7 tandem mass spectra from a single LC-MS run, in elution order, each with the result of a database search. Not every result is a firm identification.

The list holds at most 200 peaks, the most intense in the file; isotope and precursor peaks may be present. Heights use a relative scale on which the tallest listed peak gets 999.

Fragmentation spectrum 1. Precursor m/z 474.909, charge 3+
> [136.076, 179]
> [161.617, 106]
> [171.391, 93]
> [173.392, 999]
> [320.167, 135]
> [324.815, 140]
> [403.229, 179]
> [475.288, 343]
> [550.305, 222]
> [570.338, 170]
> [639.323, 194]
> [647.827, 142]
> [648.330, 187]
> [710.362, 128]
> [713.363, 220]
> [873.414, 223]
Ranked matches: {"GAGRPEAAYFVER": 0.90}
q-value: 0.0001; Organism: Ferrimicrobium acidiphilum; Observed mass: 1421.705 Da
Assigned peaks: 403.23 y3 +VER, 550.31 y4 +F, 713.36 y5 +Y, 647.83 y11 2+, 639.32 b7, 320.17 b7 2+, 710.36 b8 +A, 873.41 b9 +Y, 136.08 imm. Y, 648.33 y11 2+ 13C

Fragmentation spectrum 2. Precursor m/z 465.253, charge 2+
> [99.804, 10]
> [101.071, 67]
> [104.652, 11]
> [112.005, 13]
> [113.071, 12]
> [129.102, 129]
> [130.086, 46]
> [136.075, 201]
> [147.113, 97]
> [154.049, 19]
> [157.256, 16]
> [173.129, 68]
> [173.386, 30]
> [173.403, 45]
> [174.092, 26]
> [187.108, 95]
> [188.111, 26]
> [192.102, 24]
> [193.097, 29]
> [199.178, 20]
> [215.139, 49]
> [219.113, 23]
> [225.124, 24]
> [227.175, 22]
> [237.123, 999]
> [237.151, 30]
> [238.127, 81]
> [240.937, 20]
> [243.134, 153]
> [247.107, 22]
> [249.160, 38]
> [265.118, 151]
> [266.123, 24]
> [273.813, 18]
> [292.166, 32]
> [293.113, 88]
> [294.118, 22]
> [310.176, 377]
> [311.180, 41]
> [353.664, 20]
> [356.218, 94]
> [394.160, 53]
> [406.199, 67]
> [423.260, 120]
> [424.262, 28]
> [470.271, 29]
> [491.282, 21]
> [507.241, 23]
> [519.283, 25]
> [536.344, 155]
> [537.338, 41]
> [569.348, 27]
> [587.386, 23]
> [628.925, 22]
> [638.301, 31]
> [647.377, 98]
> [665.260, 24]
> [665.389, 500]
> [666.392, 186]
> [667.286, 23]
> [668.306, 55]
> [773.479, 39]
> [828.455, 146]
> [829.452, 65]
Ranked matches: {"TYEIIYK": 0.99}
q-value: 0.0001; Organism: Ferrimicrobium acidiphilum; Observed mass: 928.491 Da
Assigned peaks: 147.11 y1 +K, 310.18 y2 +Y, 423.26 y3 +I, 536.34 y4 +I, 665.39 y5 +E, 828.46 y6 +Y, 265.12 b2 +TY, 394.16 b3 +E, 507.24 b4 +I, 129.10 y1-H2O, 130.09 y1-NH3, 292.17 y2-H2O, 647.38 y5-H2O, 247.11 b2-H2O, 237.12 a2, 199.18 internal II-CO, 215.14 internal EI-CO, 225.12 internal EI-H2O, 227.18 internal II, 243.13 internal EI, 293.11 internal YE, 356.22 internal EII, 406.20 internal YEI, 519.28 internal YEII, 136.08 imm. Y, 238.13 a2 13C, 266.12 b2 13C, 294.12 internal YE 13C, 311.18 y2 13C, 424.26 y3 13C, 666.39 y5 13C, 829.45 y6 13C

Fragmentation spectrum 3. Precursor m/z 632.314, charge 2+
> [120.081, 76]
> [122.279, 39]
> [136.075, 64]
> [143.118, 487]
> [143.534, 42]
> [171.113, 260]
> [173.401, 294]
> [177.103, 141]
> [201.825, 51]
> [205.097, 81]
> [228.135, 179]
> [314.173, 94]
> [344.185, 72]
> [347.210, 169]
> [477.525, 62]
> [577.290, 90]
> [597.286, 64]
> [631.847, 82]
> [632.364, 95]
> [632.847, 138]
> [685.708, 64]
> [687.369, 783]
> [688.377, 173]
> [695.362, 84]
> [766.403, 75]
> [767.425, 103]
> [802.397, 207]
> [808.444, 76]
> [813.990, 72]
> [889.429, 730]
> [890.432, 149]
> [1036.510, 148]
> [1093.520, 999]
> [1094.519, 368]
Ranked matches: {"AVGFSDPSDLQK": 0.90}
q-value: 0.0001; Organism: Ferrimicrobium acidiphilum; Observed mass: 1262.613 Da
Assigned peaks: 687.37 y6, 344.19 y6 2+, 802.40 y7 +D, 889.43 y8 +S, 1093.52 y10 +GF, 171.11 b2 +AV, 228.14 b3 +G, 143.12 a2, 177.10 internal GF-CO, 205.10 internal GF, 120.08 imm. F, 688.38 y6 13C, 890.43 y8 13C, 1094.52 y10 13C

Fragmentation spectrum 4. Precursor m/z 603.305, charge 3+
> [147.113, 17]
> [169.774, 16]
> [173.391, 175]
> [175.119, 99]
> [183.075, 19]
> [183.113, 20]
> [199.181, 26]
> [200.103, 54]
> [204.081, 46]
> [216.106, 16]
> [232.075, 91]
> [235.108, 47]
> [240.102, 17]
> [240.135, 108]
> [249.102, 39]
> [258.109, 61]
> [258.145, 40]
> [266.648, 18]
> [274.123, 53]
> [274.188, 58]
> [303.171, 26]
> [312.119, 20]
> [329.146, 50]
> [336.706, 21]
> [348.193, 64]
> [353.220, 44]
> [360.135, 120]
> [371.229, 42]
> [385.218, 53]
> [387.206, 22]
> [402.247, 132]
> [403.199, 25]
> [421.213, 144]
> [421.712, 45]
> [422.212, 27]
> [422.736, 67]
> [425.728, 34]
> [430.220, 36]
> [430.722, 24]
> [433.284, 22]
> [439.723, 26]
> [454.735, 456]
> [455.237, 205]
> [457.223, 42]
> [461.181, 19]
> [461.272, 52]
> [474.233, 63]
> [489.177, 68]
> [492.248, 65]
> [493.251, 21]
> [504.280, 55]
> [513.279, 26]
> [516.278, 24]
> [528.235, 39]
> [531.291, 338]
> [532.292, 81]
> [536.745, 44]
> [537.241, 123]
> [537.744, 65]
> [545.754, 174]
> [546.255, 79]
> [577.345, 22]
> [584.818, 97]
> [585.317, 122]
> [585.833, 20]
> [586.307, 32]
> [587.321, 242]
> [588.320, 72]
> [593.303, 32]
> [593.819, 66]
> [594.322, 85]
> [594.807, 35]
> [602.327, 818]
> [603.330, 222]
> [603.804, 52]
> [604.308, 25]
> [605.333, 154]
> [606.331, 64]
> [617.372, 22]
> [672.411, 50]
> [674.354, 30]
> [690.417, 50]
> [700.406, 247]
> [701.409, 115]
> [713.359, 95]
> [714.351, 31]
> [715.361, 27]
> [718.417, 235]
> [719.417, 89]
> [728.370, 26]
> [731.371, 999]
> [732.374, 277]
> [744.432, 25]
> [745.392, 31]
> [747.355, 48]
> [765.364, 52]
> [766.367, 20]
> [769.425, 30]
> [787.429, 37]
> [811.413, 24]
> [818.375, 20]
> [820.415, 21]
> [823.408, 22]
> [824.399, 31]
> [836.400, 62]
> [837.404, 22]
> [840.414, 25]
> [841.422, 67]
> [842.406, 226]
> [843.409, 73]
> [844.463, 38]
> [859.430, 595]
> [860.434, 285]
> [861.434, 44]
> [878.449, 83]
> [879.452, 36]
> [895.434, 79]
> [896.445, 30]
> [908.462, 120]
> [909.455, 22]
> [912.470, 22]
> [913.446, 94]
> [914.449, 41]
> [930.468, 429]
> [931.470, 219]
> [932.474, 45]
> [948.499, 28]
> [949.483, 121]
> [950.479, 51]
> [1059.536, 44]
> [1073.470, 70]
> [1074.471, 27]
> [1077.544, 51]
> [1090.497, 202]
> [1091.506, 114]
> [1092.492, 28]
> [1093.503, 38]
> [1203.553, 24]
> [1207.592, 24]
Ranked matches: {"EKYALIC[+57.0215]AQEAEQVR": 0.99}
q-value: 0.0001; Organism: Ferrimicrobium acidiphilum; Observed mass: 1806.893 Da
Assigned peaks: 175.12 y1 +R, 274.19 y2 +V, 402.25 y3 +Q, 531.29 y4 +E, 731.37 y6 +EA, 859.43 y7 +Q, 430.22 y7 2+, 930.47 y8 +A, 1090.50 y9 +C[+57.0215], 545.75 y9 2+, 258.15 b2 +EK, 421.21 b3 +Y, 492.25 b4 +A, 605.33 b5 +L, 303.17 b5 2+, 718.42 b6 +I, 878.45 b7 +C[+57.0215], 439.72 b7 2+, 949.48 b8 +A, 1077.54 b9 +Q, 385.22 y3-NH3, 513.28 y4-H2O, 713.36 y6-H2O, 714.35 y6-NH3, 841.42 y7-H2O, 842.41 y7-NH3, 912.47 y8-H2O, 913.45 y8-NH3, 457.22 y8-NH3 2+, 1073.47 y9-NH3, 536.75 y9-H2O 2+, 537.24 y9-NH3 2+, 240.14 b2-H2O, 403.20 b3-H2O, 474.23 b4-H2O, 587.32 b5-H2O, 700.41 b6-H2O, 1059.54 b9-H2O, 690.42 a6, 200.10 internal AQ, 204.08 internal C[+57.0215]A-CO, 232.08 internal C[+57.0215]A, 235.11 internal YA, 258.11 internal QE, 274.12 internal IC[+57.0215], 329.15 internal AQE, 348.19 internal YAL, 360.14 internal C[+57.0215]AQ, 387.21 internal LIC[+57.0215], 489.18 internal C[+57.0215]AQE, 430.72 y7 2+ 13C, 493.25 b4 13C, 532.29 y4 13C, 537.74 y9-NH3 2+ 13C, 546.26 y9 2+ 13C, 588.32 b5-H2O 13C, 606.33 b5 13C, 701.41 b6-H2O 13C, 715.36 y6-NH3 13C, 719.42 b6 13C, 732.37 y6 13C, 843.41 y7-NH3 13C, 860.43 y7 13C, 861.43 y7 13C2, 879.45 b7 13C, 914.45 y8-NH3 13C, 931.47 y8 13C, 932.47 y8 13C2, 950.48 b8 13C, 1074.47 y9-NH3 13C, 1091.51 y9 13C

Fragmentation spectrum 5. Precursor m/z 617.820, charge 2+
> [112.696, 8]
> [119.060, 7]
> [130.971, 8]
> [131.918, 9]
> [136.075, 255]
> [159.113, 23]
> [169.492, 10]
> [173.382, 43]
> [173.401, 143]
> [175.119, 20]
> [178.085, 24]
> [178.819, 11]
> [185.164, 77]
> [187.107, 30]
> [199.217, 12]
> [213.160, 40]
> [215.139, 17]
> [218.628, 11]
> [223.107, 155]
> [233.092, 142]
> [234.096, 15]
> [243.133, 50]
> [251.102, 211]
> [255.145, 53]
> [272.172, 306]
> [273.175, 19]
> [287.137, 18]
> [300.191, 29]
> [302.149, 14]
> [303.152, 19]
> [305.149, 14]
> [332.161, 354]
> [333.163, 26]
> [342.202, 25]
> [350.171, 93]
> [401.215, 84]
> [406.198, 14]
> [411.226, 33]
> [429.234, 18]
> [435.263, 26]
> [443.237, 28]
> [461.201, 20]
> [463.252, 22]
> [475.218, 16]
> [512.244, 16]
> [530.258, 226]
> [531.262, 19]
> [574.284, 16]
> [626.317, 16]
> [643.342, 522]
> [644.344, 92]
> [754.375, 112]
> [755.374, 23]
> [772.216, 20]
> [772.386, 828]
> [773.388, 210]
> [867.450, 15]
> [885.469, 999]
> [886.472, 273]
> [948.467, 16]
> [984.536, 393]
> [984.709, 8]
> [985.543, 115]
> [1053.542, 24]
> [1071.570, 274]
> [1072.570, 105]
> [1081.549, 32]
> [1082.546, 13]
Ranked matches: {"YSVLELEEPR": 0.99}
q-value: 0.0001; Organism: Ferrimicrobium acidiphilum; Observed mass: 1233.625 Da
Assigned peaks: 175.12 y1 +R, 272.17 y2 +P, 401.22 y3 +E, 530.26 y4 +E, 643.34 y5 +L, 772.39 y6 +E, 885.47 y7 +L, 443.24 y7 2+, 984.54 y8 +V, 1071.57 y9 +S, 251.10 b2 +YS, 350.17 b3 +V, 463.25 b4 +L, 255.15 y2-NH3, 512.24 y4-H2O, 626.32 y5-NH3, 754.38 y6-H2O, 867.45 y7-H2O, 233.09 b2-H2O, 332.16 b3-H2O, 574.28 b5-H2O, 223.11 a2, 435.26 a4, 159.11 internal SV-CO, 185.16 internal VL-CO, 187.11 internal SV, 213.16 internal VL, 215.14 internal LE-CO, 243.13 internal LE, 300.19 internal SVL, 342.20 internal VLE, 429.23 internal SVLE, 136.08 imm. Y, 234.10 b2-H2O 13C, 273.18 y2 13C, 333.16 b3-H2O 13C, 531.26 y4 13C, 644.34 y5 13C, 755.37 y6-H2O 13C, 773.39 y6 13C, 886.47 y7 13C, 985.54 y8 13C, 1072.57 y9 13C

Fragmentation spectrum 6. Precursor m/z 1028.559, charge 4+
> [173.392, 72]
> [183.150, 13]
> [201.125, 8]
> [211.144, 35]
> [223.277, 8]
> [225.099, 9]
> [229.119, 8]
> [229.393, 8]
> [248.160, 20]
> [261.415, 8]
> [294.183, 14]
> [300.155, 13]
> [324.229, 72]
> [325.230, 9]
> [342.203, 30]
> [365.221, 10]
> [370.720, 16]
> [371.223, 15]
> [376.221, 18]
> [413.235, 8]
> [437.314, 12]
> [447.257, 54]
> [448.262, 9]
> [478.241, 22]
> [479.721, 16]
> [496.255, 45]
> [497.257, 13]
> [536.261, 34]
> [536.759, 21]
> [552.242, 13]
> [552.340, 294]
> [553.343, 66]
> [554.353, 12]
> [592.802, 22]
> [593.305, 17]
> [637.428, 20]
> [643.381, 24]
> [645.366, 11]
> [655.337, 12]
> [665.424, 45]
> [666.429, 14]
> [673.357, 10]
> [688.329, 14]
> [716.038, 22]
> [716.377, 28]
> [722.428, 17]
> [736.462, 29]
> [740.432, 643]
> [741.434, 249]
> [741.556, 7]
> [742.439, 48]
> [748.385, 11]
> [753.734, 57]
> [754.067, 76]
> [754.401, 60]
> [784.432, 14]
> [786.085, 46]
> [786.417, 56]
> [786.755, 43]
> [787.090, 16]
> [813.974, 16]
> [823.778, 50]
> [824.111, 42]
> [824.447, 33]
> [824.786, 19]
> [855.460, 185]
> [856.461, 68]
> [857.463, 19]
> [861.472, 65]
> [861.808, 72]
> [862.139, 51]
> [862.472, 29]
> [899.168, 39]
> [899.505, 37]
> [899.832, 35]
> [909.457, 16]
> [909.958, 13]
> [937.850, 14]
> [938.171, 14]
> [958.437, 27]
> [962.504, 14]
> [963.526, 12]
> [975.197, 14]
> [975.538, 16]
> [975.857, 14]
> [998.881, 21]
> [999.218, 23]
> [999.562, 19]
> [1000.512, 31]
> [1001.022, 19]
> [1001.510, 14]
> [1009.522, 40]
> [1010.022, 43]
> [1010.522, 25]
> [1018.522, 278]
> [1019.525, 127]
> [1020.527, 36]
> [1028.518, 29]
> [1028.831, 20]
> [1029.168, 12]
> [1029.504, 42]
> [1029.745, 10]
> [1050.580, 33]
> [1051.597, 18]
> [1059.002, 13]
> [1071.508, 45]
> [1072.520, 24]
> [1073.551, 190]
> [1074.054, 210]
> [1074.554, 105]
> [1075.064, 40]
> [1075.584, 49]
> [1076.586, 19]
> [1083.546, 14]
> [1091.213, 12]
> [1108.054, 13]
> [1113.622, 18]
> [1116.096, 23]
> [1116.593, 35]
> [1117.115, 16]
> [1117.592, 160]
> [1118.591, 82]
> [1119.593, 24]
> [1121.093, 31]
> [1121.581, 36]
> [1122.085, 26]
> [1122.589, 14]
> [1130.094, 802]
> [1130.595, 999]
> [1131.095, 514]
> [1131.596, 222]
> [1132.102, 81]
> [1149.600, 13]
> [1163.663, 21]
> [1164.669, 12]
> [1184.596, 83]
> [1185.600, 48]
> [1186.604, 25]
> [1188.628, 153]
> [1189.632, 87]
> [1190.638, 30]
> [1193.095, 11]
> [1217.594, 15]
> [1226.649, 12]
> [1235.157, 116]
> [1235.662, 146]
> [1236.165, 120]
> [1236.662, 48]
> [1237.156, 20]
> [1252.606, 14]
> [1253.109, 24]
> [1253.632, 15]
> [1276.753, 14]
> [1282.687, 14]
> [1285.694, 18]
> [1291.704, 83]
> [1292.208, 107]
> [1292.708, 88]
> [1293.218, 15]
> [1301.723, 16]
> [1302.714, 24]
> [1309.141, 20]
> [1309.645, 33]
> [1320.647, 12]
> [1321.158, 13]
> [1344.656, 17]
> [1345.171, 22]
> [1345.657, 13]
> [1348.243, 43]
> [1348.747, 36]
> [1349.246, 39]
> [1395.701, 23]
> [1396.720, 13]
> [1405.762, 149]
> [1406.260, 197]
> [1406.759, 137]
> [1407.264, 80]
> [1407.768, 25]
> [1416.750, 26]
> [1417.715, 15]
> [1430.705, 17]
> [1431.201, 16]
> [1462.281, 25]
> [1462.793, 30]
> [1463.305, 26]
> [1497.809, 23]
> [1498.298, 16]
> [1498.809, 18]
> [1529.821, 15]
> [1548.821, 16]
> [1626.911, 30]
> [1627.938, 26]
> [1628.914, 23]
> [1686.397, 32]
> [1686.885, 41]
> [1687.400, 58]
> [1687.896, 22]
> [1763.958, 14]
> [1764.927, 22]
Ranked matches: {"HSATVPDSYLLPAASGLHSIQIPLLLDIAVYDPPVAQTK": 0.99}
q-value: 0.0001; Organism: Ferrimicrobium acidiphilum; Observed mass: 4110.207 Da
Assigned peaks: 248.16 y2 +TK, 376.22 y3 +Q, 447.26 y4 +A, 643.38 y6 +PV, 740.43 y7 +P, 370.72 y7 2+, 855.46 y8 +D, 1018.52 y9 +Y, 1117.59 y10 +V, 1188.63 y11 +A, 1301.72 y12 +I, 1416.75 y13 +D, 1529.82 y14 +L, 225.10 b2 +HS, 496.26 b5 +ATV, 958.44 b9, 479.72 b9 2+, 1071.51 b10 +L, 536.26 b10 2+, 1184.60 b11 +L, 592.80 b11 2+, 909.46 b18 2+, 1009.52 b20 2+ +SI, 673.36 b20 3+, 1073.55 b21 2+ +Q, 716.04 b21 3+, 1130.09 b22 2+ +I, 753.73 b22 3+, 786.09 b23 3+ +P, 1235.16 b24 2+ +L, 823.78 b24 3+, 1291.70 b25 2+ +L, 861.47 b25 3+, 1348.24 b26 2+ +L, 899.17 b26 3+, 1405.76 b27 2+ +D, 975.20 b28 3+ +I, 1497.81 b29 2+ +A, 998.88 b29 3+, 1686.40 b32 2+ +VYD, 722.43 y7-H2O, 1000.51 y9-H2O, 478.24 b5-H2O, 1121.09 b22-H2O 2+, 1226.65 b24-NH3 2+, 1282.69 b25-H2O 2+, 183.15 internal LP-CO, 201.13 internal TV, 211.14 internal LP, 229.12 internal LD, 294.18 internal PPV, 300.16 internal DIA, 324.23 internal LLP, 342.20 internal LLD, 365.22 internal PPVA, 437.31 internal IPLL, 552.34 internal PLLLD, 665.42 internal PLLLDI, 325.23 internal LLP 13C, 371.22 y7 2+ 13C, 448.26 y4 13C, 497.26 b5 13C, 536.76 b10 2+ 13C, 553.34 internal PLLLD 13C, 593.31 b11 2+ 13C, 666.43 internal PLLLDI 13C, 716.38 b21 3+ 13C, 741.43 y7 13C, 742.44 y7 13C2, 754.07 b22 3+ 13C, 754.40 b22 3+ 13C2, 786.42 b23 3+ 13C, 786.76 b23 3+ 13C2, 787.09 b23 3+ 13C3, 824.11 b24 3+ 13C, 824.45 b24 3+ 13C2, 824.79 b24 3+ 13C3, 856.46 y8 13C, 857.46 y8 13C2, 861.81 b25 3+ 13C, 862.14 b25 3+ 13C2, 862.47 b25 3+ 13C3, 899.51 b26 3+ 13C, 899.83 b26 3+ 13C2, 909.96 b18 2+ 13C, 975.54 b28 3+ 13C, 999.22 b29 3+ 13C, 1001.51 y9-H2O 13C, 1010.02 b20 2+ 13C, 1010.52 b20 2+ 13C2, 1019.53 y9 13C, 1020.53 y9 13C2, 1072.52 b10 13C, 1074.05 b21 2+ 13C, 1074.55 b21 2+ 13C2, 1075.06 b21 2+ 13C3, 1118.59 y10 13C, 1119.59 y10 13C2, 1130.60 b22 2+ 13C, 1131.10 b22 2+ 13C2, 1131.60 b22 2+ 13C3, 1185.60 b11 13C, 1186.60 b11 13C2, 1189.63 y11 13C, 1190.64 y11 13C2, 1235.66 b24 2+ 13C, 1236.17 b24 2+ 13C2, 1236.66 b24 2+ 13C3, 1292.21 b25 2+ 13C, 1292.71 b25 2+ 13C2, 1293.22 b25 2+ 13C3, 1348.75 b26 2+ 13C, 1349.25 b26 2+ 13C2, 1406.26 b27 2+ 13C, 1406.76 b27 2+ 13C2, 1407.26 b27 2+ 13C3, 1498.30 b29 2+ 13C, 1498.81 b29 2+ 13C2, 1686.89 b32 2+ 13C, 1687.40 b32 2+ 13C2, 1687.90 b32 2+ 13C3

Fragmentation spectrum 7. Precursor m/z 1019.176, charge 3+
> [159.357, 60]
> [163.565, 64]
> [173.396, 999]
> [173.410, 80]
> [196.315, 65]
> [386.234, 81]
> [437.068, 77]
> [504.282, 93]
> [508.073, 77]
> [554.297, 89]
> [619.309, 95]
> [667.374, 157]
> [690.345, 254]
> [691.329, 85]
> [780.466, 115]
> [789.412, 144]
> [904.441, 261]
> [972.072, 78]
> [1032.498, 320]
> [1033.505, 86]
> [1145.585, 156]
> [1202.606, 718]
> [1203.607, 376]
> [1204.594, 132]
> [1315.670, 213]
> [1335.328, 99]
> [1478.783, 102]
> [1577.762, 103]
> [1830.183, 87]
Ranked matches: {"VNPGSVILSGVMM[+15.9949]FEYLGLQDVADDITR": 0.45, "VNPGSVILSGVM[+15.9949]MFEYLGLQDVADDITR": 0.45}
These differ only in where the modification sits.
Organism: Ferrimicrobium acidiphilum; Observed mass: 3054.506 Da
Assigned peaks, taking the likeliest candidate: 504.28 y4, 619.31 y5 +D, 690.35 y6 +A, 789.41 y7 +V, 904.44 y8 +D, 1032.50 y9 +Q, 1145.59 y10 +L, 1202.61 y11 +G, 554.30 b6, 667.37 b7 +I, 780.47 b8 +L, 1577.76 b15, 1033.51 y9 13C, 1203.61 y11 13C

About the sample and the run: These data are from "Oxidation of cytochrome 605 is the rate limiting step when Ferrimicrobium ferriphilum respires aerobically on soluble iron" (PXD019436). The sample was sourced from Ferrimicrobium acidiphilum DSM 19497. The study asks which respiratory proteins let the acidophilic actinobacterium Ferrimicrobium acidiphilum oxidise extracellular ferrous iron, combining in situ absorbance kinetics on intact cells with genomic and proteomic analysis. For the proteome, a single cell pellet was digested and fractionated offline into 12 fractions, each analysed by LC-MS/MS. Sample details: run type: fraction series; strain: DSM 19497; material: cells; fraction: basic reverse phase fraction 06. Digested with trypsin. Spectra from Orbitrap Fusion, fragmentation method HCD.